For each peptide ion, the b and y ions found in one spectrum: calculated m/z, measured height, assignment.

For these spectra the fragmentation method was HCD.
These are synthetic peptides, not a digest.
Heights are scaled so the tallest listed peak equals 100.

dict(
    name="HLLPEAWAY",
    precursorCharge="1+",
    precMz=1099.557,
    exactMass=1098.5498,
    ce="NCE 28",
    m_z=[251.150,364.234,590.330,661.367,736.330,847.446,849.414,918.483],
    h=[31,43,15,34,100,40,43,60],
    label=["b2","b3","b5","b6","y6","b7","y7","b8"]
)

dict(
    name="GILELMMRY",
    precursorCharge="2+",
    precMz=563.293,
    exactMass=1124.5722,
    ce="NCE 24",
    m_z=[171.113,182.081,284.197,300.635,338.182,357.177,413.239,421.699,469.223,472.756,478.241,526.324,534.783,600.263,657.364,713.347,788.404,842.390,944.506,955.474],
    h=[37,23,45,1,19,2,42,2,50,43,100,26,1,88,13,94,5,83,20,55],
    label=["b2","y1","b3","y4(2+)","y2","y5(2+)","b4","y6(2+)","y3","b8(2+)","y7(2+)","b5","y8(2+)","y4","b6","y5","b7","y6","b8","y7"]
)

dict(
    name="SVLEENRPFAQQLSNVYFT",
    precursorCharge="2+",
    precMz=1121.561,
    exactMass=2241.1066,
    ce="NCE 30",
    m_z=[187.108,267.134,300.192,429.234,430.197,558.277,572.293,636.323,643.309,672.320,700.352,756.894,800.410,828.421,843.425,857.431,906.966,971.483,1072.542,1143.579,1271.638,1399.696,1512.781,1599.812,1684.844,1713.855,1812.924],
    h=[46,39,25,20,7,11,14,15,6,5,51,27,23,100,11,9,47,14,38,47,59,43,34,13,6,18,8],
    label=["b2","y2","b3","b4","y3","b5","b10(2+)","b11(2+)","y5","b6","b12(2+)","b13(2+)","b14(2+)","b7","y7","b15(2+)","b16(2+)","y8","b9","b10","b11","b12","b13","b14","y14","b15","b16"]
)

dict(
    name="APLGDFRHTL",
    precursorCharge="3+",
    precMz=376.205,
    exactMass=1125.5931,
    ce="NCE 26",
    m_z=[132.102,169.097,233.150,282.181,337.193,370.208,394.706,423.217,447.733,454.230,479.759,526.310,528.285,673.378,788.405,845.426,958.510],
    h=[15,14,20,1,89,3,3,57,2,9,100,4,46,26,9,61,22],
    label=["y1","b2","y2","b3","y5(2+)","y3","y6(2+)","y7(2+)","b8(2+)","b5","y8(2+)","y4","y9(2+)","y5","y6","y7","y8"]
)

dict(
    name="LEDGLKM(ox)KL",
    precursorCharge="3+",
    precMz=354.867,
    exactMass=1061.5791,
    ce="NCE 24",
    m_z=[132.102,243.134,260.197,268.167,324.709,353.220,358.161,407.232,410.733,415.182,466.250,475.255,535.327,648.411,705.433],
    h=[3,6,2,1,1,16,1,4,36,2,54,100,5,1,4],
    label=["y1","b2","y2","y4(2+)","y5(2+)","y6(2+)","b3","y3","y7(2+)","b4","b8(2+)","y8(2+)","y4","y5","y6"]
)

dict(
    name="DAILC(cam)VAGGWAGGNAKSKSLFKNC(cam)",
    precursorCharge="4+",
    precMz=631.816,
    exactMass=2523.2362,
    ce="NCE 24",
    m_z=[179.048,187.071,293.091,300.155,413.239,421.186,494.589,568.255,573.270,575.623,594.630,618.309,651.332,672.339,677.351,704.675,705.862,741.380,742.370,743.376,768.371,780.065,834.420,862.930,891.441,926.960,976.494,1056.509],
    h=[12,17,2,39,10,1,3,2,3,4,18,32,27,3,2,85,16,15,100,22,2,19,5,4,17,28,14,3],
    label=["y1","b2","y2","b3","b4","y3","y14(3+)","y4","b5","y16(3+)","y17(3+)","y18(3+)","y19(3+)","b6","y12(2+)","y20(3+)","y13(2+)","y14(2+)","y21(3+)","b7","y6","y22(3+)","y15(2+)","y16(2+)","y17(2+)","y18(2+)","y19(2+)","y20(2+)"]
)

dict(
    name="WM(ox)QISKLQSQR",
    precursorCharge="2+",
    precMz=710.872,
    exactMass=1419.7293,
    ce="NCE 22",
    m_z=[175.119,303.178,334.122,390.210,462.181,518.268,544.315,575.265,617.832,631.352,662.297,759.447,790.392,846.479,903.476,959.563,1031.534,1087.622],
    h=[25,9,69,29,35,37,47,35,32,50,9,27,14,100,15,27,22,68],
    label=["y1","y2","b2","y3","b3","y4","y9(2+)","b4","y10(2+)","y5","b5","y6","b6","y7","b7","y8","b8","y9"]
)

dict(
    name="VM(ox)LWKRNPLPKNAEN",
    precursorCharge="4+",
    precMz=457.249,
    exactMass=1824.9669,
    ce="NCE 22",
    m_z=[133.061,247.111,336.669,347.860,385.555,472.760,522.298,565.312,575.278,576.307,577.829,672.331,690.403,747.424],
    h=[95,7,8,5,56,5,10,88,4,7,28,100,6,4],
    label=["y1","b2","y6(2+)","b8(3+)","b9(3+)","b7(2+)","b13(3+)","b14(3+)","y5","y14(3+)","b9(2+)","y6","b11(2+)","b12(2+)"]
)

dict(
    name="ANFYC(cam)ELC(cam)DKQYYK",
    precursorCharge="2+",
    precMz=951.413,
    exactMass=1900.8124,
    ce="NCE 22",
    m_z=[147.113,186.087,310.176,333.156,473.239,496.219,601.298,703.808,729.393,785.339,796.829,844.420,858.873,878.361,898.376,915.895,1004.451,1117.535,1173.434,1246.577,1406.608,1429.588,1569.671,1592.651,1755.714],
    h=[17,15,64,49,33,13,23,20,73,68,13,17,100,14,23,14,53,39,45,24,43,32,31,36,20],
    label=["y1","b2","y2","b3","y3","b4","y4","y10(2+)","y5","y11(2+)","b12(2+)","y6","y12(2+)","b13(2+)","b7","y13(2+)","y7","y8","b9","y9","y10","b11","y11","b12","b13"]
)

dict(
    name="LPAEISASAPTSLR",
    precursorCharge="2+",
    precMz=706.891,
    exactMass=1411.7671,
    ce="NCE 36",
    m_z=[175.119,211.144,282.181,288.203,366.206,375.235,411.224,476.283,524.308,573.336,611.340,644.373,650.349,682.377,731.405,802.442,889.474,1002.558,1131.600,1202.638,1299.690],
    h=[10,17,12,2,1,1,39,1,3,20,1,12,2,1,29,30,100,41,22,31,4],
    label=["y1","b2","b3","y2","y7(2+)","y3","b4","y4","b5","y5","b6","y6","y13(2+)","b7","y7","y8","y9","y10","y11","y12","y13"]
)

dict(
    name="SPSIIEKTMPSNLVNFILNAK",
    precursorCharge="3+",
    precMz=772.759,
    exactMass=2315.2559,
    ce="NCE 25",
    m_z=[147.113,185.092,332.193,410.240,445.277,558.361,586.305,643.326,665.380,699.869,705.429,749.403,806.424,819.472,845.471,856.477,909.993,918.541,966.535,987.518,1329.753],
    h=[11,8,14,5,23,13,9,22,24,26,19,9,8,100,10,8,18,60,13,13,11],
    label=["y1","b2","y3","y7(2+)","y4","y5","b11(2+)","b12(2+)","y12(2+)","b13(2+)","y6","b14(2+)","b15(2+)","y7","y15(2+)","b8","y16(2+)","y8","y17(2+)","b9","y12"]
)

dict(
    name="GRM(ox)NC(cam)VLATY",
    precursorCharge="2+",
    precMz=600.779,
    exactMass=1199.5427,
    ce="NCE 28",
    m_z=[182.081,283.129,318.123,354.166,367.657,424.199,459.718,510.242,635.239,734.307,847.391,918.428,1019.476],
    h=[84,95,5,16,13,13,23,31,7,39,73,100,28],
    label=["y1","y2","b5(2+)","y3","b6(2+)","b7(2+)","b8(2+)","b9(2+)","b5","b6","b7","b8","b9"]
)

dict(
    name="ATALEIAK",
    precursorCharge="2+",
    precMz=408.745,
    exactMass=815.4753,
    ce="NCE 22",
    m_z=[147.113,173.092,218.150,244.129,322.703,331.234,357.213,373.226,460.277,486.256,573.361,599.340,644.398,745.445],
    h=[3,33,3,1,3,3,1,13,11,1,25,1,100,14],
    label=["y1","b2","y2","b3","y6(2+)","y3","b4","y7(2+)","y4","b5","y5","b6","y6","y7"]
)

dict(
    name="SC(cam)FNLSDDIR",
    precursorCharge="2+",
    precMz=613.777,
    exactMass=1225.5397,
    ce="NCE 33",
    m_z=[175.119,248.070,288.203,395.138,403.230,509.181,518.257,605.289,622.265,718.373,832.416,979.484],
    h=[20,71,99,5,17,9,12,76,5,43,72,100],
    label=["y1","b2","y2","b3","y3","b4","y4","y5","b5","y6","y7","y8"]
)